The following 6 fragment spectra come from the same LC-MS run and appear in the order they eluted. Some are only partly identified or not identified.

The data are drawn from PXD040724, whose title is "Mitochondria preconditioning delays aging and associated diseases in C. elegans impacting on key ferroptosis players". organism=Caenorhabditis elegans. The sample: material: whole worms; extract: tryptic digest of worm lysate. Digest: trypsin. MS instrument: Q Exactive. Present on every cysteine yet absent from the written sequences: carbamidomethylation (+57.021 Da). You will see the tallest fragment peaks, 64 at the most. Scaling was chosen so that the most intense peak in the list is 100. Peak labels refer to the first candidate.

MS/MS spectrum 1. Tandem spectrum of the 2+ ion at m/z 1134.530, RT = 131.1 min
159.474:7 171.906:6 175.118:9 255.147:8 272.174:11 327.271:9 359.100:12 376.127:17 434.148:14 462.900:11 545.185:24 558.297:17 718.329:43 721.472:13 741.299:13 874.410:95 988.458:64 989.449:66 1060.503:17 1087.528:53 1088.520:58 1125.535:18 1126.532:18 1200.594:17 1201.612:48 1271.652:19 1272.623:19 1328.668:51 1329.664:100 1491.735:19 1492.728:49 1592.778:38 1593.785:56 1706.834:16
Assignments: y1 at 175.118; y2-NH3 at 255.147; y2 at 272.174; b3-NH3 at 359.100; b3 at 376.127; internal SCW at 434.148; b4-NH3 at 545.185; y5 at 558.297; y6 at 718.329; y8 at 874.410; y9 at 989.449; y10 at 1088.520; prec-H2O^2 at 1125.535; y11 at 1201.612; y12 at 1272.623; y13 at 1329.664; y14 at 1492.728; y15 at 1593.785; y16 at 1706.834
Top hit: QSCWLTYGAIVN[Deamidated]GVCGQTPR
Reliability: 95%
Organism: Caenorhabditis elegans

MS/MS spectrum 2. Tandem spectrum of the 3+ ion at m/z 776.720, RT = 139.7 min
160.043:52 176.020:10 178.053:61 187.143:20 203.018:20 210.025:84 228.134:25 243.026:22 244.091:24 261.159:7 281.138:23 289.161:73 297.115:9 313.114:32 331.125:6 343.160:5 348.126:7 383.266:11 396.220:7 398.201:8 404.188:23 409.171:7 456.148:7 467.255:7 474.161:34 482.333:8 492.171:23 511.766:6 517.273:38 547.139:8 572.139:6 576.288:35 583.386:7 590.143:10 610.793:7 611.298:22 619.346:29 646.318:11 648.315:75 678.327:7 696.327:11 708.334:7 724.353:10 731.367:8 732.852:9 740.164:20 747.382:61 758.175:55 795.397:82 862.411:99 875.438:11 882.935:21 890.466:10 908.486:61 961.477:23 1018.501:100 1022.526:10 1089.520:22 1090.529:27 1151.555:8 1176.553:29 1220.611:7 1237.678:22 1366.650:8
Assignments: internal LN at 228.134; internal NE at 244.091; y2 at 289.161; internal NES-H2O at 313.114; internal NES at 331.125; internal IDN at 343.160; y3 at 404.188; b6 at 467.255; y4 at 517.273; y5 at 648.315; b8-H2O at 678.327; b8 at 696.327; y6 at 747.382; b9 at 795.397; y7 at 862.411; b10-H2O at 890.466; b10 at 908.486; y8 at 961.477; y9 at 1018.501; b11 at 1022.526; y10 at 1089.520; y10 isotope at 1090.529; b12 at 1151.555; y11 at 1176.553; b13-H2O at 1220.611; b15 at 1366.650
Top hit: APAGGIDNVLNESAGVDVMLDNR with an M+1 precursor
Reliability: 99%
Organism: Caenorhabditis elegans

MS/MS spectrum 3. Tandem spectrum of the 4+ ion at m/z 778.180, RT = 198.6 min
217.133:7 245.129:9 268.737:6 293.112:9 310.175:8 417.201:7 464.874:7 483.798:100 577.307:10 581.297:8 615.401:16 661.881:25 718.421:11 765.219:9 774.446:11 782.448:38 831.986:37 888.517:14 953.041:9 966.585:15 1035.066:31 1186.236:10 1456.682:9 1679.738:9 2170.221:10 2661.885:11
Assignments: internal YE at 293.112; y8^2 at 483.798; y11^2 at 661.881; y12^2 at 718.421; y13^2 at 782.448; y14^2 at 831.986; y15^2 at 888.517; y16^2 at 953.041; y8 at 966.585
Top hit: TLGNAGIDLSVYELVQLIQDPRQPLSIR with an M+1 precursor
Reliability: 35%
Alternatives: TLGNAGIDLSVYELVQIIQDPRQPLSIR with an M+1 precursor, 35%; TLGN[Deamidated]AGIDLSVYELVQLIQDPRQPLSIR, 15%

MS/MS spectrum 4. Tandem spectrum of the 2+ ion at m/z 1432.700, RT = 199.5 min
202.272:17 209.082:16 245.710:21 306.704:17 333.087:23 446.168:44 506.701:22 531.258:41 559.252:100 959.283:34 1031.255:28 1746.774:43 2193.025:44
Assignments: b3 at 333.087; b4 at 446.168; a5 at 531.258; b5 at 559.252; y19 at 2193.025
Top hit: GDCLIIPDMYVN[Deamidated]SGGVTVSYFEWLK
Reliability: 50%
Alternatives: GDCLIIPDMYVNSGGVTVSYFEWLK with an M+1 precursor, 10%

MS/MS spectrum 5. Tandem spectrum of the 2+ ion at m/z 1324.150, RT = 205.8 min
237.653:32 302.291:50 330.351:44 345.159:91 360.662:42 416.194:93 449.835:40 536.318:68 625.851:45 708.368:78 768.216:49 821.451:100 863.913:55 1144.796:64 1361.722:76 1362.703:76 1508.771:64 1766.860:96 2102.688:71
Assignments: b3 at 345.159; b4 at 416.194; y4 at 536.318; y6 at 708.368; y7 at 821.451; y12 at 1361.722; y13 at 1508.771; y17 at 1766.860
Top hit: CALAVFSMGSGGFGPSWILGDTFIR with an M+1 precursor
Reliability: 90%
Organism: Caenorhabditis elegans

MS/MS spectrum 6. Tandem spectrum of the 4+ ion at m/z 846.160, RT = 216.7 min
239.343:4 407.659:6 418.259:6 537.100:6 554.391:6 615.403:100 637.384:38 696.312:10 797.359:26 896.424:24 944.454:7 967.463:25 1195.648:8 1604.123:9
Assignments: y5 at 696.312; y6 at 797.359; y7 at 896.424; y8 at 967.463
Top hit: EKMELIDLEDDQIDAEVLNSLAVTMENFR with an M+1 precursor
Reliability: 40%
Alternatives: EKMELIDLEDDQIDAEVLN[Deamidated]SLAVTMENFR, 15%